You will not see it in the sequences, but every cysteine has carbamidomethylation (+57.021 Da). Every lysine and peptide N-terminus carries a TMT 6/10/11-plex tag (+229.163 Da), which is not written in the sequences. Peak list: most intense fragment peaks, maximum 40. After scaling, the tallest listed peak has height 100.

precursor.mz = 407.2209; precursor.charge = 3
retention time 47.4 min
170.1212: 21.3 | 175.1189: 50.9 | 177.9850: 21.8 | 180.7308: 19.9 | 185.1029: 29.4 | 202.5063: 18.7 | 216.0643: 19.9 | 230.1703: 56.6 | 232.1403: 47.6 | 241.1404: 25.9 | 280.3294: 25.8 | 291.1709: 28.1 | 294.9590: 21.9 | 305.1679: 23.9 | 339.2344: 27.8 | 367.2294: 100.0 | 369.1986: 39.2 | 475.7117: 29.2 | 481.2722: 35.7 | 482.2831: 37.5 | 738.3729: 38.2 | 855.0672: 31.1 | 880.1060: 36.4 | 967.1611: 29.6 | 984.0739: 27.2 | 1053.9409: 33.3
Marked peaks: 175.12 y1, 185.10 y3++, 230.17 cleaved tag, 232.14 y2, 241.14 b2++, 305.17 b3++, 339.23 a1, 367.23 b1, 369.20 y3, 481.27 b2, 482.28 y4, 738.37 b4
Peptide call: HNQELHGR (0.99)
Calculated monoisotopic mass: 1218.6421 Da | Matched intensity: 58% | Bond coverage: 7 of 7 | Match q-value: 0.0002 | Protein's organism: Homo sapiens

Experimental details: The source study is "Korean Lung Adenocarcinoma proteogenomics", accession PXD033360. Biological source: Homo sapiens. The proteins underwent trypsin digestion. Instrument = Q Exactive; fragmentation = HCD.